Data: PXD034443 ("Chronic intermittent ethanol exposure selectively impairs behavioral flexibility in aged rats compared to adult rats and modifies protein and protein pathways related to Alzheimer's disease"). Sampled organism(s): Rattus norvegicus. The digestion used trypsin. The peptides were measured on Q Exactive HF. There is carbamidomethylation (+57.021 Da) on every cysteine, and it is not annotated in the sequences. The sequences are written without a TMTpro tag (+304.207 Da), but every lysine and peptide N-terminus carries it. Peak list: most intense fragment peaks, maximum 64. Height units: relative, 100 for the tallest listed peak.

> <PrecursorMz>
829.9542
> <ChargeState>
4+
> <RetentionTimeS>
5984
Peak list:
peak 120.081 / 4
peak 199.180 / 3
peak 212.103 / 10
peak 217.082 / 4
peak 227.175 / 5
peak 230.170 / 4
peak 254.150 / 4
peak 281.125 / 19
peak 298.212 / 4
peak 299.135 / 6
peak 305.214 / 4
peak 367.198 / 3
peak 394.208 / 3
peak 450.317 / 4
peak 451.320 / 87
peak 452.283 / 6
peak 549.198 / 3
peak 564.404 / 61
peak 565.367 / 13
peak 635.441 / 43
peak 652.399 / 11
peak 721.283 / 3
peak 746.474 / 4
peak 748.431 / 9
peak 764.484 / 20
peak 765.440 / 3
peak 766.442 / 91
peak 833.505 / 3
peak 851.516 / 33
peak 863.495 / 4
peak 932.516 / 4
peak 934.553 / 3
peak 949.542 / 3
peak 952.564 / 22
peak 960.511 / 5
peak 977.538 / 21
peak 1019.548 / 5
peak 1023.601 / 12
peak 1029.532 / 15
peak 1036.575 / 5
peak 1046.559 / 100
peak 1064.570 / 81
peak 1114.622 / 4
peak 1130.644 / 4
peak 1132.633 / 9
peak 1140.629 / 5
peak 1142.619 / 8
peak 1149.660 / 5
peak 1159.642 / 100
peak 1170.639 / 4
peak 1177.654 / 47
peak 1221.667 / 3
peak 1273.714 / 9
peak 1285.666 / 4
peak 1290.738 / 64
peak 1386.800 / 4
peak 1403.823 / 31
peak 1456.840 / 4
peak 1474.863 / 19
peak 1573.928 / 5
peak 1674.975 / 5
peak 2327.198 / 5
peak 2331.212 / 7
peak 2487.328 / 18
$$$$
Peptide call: FISNPNSIILAVTAANTDM(ox)ATSEALK, very strong, 99%
Formula: C133[13C]14H244N32[15N]4O47S; Theoretical neutral mass: 3315.7881 Da; Precursor mass error: -0.1 ppm; Matched intensity: 90%; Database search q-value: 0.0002; Order taken from the database: A14-T17
Fragment ions:
b7-H2O	1046.559
b8-H2O	1159.642
b4	766.442
y1	451.320
b7	1064.570
b9	1290.738
y2	564.404
b8	1177.654
y3	635.441
y5	851.516
b10	1403.823
y6	952.564
b6	977.538
y4	764.484
b11	1474.863
int(SNP-H2O)	281.125
b2	565.367
y7	1023.601
b3	652.399
int(NP)	212.103
b4-H2O	748.431
b9-NH3	1273.714
b1	452.283
int(SNP)	299.135
a8	1149.660
b13	1674.975
int(II)	227.175
b12	1573.928
b6-NH3	960.511
a7	1036.575
y8	1170.639
cleaved tag	305.214
b10-NH3	1386.800
b5	863.495
immonium F	120.081
y9	1285.666
int(TD)	217.082
int(ILA)	298.212
y4-H2O	746.474
b11-H2O	1456.840
y5-H2O	833.505
y6-H2O	934.553
y9-CH4SO	1221.667
a6	949.542
int(II-CO)	199.180